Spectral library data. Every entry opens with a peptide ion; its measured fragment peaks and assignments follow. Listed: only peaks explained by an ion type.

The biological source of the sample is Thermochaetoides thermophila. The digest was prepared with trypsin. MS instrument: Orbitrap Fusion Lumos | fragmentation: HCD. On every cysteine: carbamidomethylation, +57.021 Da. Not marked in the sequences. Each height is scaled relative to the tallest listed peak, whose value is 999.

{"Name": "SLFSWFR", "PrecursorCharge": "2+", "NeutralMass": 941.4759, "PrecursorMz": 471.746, "mass": [201.123,207.112,235.107,246.123,274.118,305.160,322.187,371.685,403.176,421.185,491.240,508.266,595.298,724.355,725.337,742.366,855.449], "intensity": [212,46,46,12,25,73,47,12,29,13,21,157,448,65,19,999,15], "label": ["b2","internal FS-CO","internal FS","internal SW-CO","internal SW","y2-NH3","y2","y5²⁺","internal FSW-H2O","internal FSW","y3-NH3","y3","y4","y5-H2O","y5-NH3","y5","y6"]}
Posterior probability: 99%

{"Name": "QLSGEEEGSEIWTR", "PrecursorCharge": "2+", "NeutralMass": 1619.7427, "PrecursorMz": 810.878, "mass": [187.071,214.155,224.139,225.123,241.082,242.150,256.093,259.092,259.140,274.103,276.167,298.103,311.171,312.156,316.114,329.182,368.193,369.177,403.146,445.220,462.246,497.236,498.219,575.330,626.278,627.262,704.372,755.321,756.307,791.404,801.873,813.327,830.413,848.425,959.457,977.467,1028.414,1088.499,1106.510,1141.498,1217.543,1235.551,1274.561,1292.572,1361.592,1379.604,1492.687], "intensity": [98,420,95,75,39,144,25,73,17,162,116,30,57,92,48,53,24,80,47,36,249,35,70,161,27,42,85,21,16,120,721,16,22,580,70,445,29,115,468,22,28,116,22,342,63,999,49], "label": ["internal GE","a2","b2-H2O","b2-NH3","internal EE-H2O","b2","internal SGE-H2O","internal EE","y2-NH3","internal SGE","y2","internal GEE-H2O","b3-H2O","b3-NH3","internal GEE","b3","b4-H2O","b4-NH3","internal SGEE","y3-NH3","y3","b5-H2O","b5-NH3","y4","b6-H2O","b6-NH3","y5","b7-H2O","b7-NH3","y6","prec-H2O²⁺","b8-NH3","y7-H2O","y7","y8-H2O","y8","b10-H2O","y9-H2O","y9","b11-H2O","y10-H2O","y10","y11-H2O","y11","y12-H2O","y12","y13"]}
Posterior probability: 99%

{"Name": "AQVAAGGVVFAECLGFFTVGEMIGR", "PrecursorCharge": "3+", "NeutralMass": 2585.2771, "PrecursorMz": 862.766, "mass": [183.076,200.103,215.113,232.140,299.171,328.197,331.143,345.224,370.208,441.246,476.265,605.308,654.356,662.328,753.423,761.396,1009.512,1156.578,1213.602,1326.689,1486.720], "intensity": [156,611,74,281,309,82,90,160,203,175,210,174,208,999,247,380,764,265,836,193,120], "label": ["b2-NH3","b2","y2-NH3","y2","b3","y3-NH3","internal CLG","y3","b4","b5","y4","y5","b8","y6","b9","y7","y9","y10","y11","y12","y13"]}
Posterior probability: 99%

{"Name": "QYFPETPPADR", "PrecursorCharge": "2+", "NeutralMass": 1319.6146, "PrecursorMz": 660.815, "mass": [199.107,217.134,227.102,245.129,264.134,274.118,275.102,278.148,284.123,292.129,310.139,319.667,328.150,381.178,421.187,422.171,432.714,439.197,441.719,458.236,506.248,515.253,537.279,538.262,555.288,651.809,656.336,767.368,785.378,864.419,865.405,882.431,1011.491,1029.499], "intensity": [35,26,102,17,220,153,45,20,14,173,20,12,77,21,93,29,60,195,153,39,18,45,16,33,285,142,186,15,121,27,20,999,19,313], "label": ["internal TP","internal FP-CO","internal PE","internal FP","a2","b2-H2O","b2-NH3","y5²⁺","internal PAD","b2","internal PET-H2O","y6-H2O²⁺","internal PET","internal PPAD","b3-H2O","b3-NH3","y8-H2O²⁺","b3","y8²⁺","y4","y9-H2O²⁺","y9²⁺","y5-H2O","y5-NH3","y5","prec-H2O²⁺","y6","y7-H2O","y7","y8-H2O","y8-NH3","y8","y9-H2O","y9"]}
Posterior probability: 99%

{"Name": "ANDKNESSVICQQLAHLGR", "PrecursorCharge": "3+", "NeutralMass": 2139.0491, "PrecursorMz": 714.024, "mass": [186.087,216.097,232.140,241.645,244.092,244.128,251.150,274.122,289.096,301.114,333.706,345.224,414.677,417.155,453.252,459.219,464.211,482.283,533.264,541.779,543.251,553.320,598.319,613.986,647.857,652.330,666.404,672.293,708.019,708.349,734.888,759.326,777.438,794.462,799.409,828.346,846.357,847.918,856.431,905.495,920.478,922.520,927.419,928.403,945.427,977.990,1040.500,1041.490,1058.511,1065.525,1082.551,1178.609,1195.635,1381.746], "intensity": [115,68,313,207,113,98,60,72,162,100,63,378,75,123,124,99,65,516,83,253,112,893,184,63,68,148,673,87,57,121,142,77,132,571,127,224,237,81,282,189,114,647,129,114,418,116,78,92,291,242,999,76,388,61], "label": ["b2","internal NE-CO","y2","y4²⁺","internal NE","internal DK","internal HL","internal IC","internal CQ","b3","y6²⁺","y3","b8-H2O²⁺","internal CQQ","y8-NH3²⁺","internal KNES","b9-H2O²⁺","y4","y9-NH3²⁺","y9²⁺","b5","y5","y10²⁺","y16³⁺","y11²⁺","y17³⁺","y6","b6","prec-H2O³⁺","prec-NH3³⁺","y13²⁺","b7","y7-NH3","y7","y14²⁺","b8-H2O","b8","y15-NH3²⁺","y15²⁺","y8-NH3","y16²⁺","y8","b9-H2O","b9-NH3","b9","y17²⁺","b10-H2O","b10-NH3","b10","y9-NH3","y9","y10-NH3","y10","y12"]}
Posterior probability: 99%